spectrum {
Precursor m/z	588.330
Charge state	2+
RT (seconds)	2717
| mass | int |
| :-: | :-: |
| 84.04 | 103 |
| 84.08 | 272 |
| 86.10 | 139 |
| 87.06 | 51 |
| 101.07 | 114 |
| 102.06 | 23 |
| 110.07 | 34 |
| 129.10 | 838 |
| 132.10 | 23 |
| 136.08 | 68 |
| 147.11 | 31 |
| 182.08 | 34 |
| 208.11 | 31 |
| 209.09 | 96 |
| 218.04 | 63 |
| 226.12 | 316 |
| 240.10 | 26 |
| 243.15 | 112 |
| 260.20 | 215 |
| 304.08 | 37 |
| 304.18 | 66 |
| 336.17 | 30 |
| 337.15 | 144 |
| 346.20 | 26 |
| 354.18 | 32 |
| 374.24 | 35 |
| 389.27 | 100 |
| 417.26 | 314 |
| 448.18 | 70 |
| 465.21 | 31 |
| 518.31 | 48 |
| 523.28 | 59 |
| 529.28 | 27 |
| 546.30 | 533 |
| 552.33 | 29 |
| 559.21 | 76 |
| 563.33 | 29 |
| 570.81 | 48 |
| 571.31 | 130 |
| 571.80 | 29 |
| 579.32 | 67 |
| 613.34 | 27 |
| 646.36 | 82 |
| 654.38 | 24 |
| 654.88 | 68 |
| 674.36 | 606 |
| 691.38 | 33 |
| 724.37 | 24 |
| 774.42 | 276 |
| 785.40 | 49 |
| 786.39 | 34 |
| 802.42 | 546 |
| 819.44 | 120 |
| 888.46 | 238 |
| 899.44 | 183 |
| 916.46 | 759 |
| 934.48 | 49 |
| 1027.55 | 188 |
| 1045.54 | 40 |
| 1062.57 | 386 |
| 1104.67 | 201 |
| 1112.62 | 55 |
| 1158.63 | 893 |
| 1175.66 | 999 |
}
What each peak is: 84.04 is E-H2O immonium, 84.08 is K-NH3 immonium, 86.10 is L/I immonium, 87.06 is N immonium, 101.07 is Q immonium, 102.06 is E immonium, 132.10 is y1, 260.20 is y2, 304.18 is b2, 374.24 is y3, 389.27 is a3, 417.26 is b3, 518.31 is a4, 529.28 is b4-NH3, 546.30 is b4, 579.32 is precursor-H2O^2, 646.36 is a5, 674.36 is b5, 774.42 is a6, 785.40 is b6-NH3, 802.42 is b6, 888.46 is a7, 899.44 is b7-NH3, 916.46 is b7, 1175.66 is precursor
Putative peptide: RFLEQQNKI [0.70] or RFLEQQNKL [0.30]
Precursor neutral mass: 1174.645 Da

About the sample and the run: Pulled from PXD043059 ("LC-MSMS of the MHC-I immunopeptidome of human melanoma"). Source organism: Homo sapiens. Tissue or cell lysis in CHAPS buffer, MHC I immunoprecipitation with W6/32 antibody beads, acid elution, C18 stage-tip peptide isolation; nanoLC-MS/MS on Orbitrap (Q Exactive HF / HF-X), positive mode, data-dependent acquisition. Recorded for this sample: extract: MHC class I immunoprecipitated peptides. Note that the peptides were measured with no protease digestion.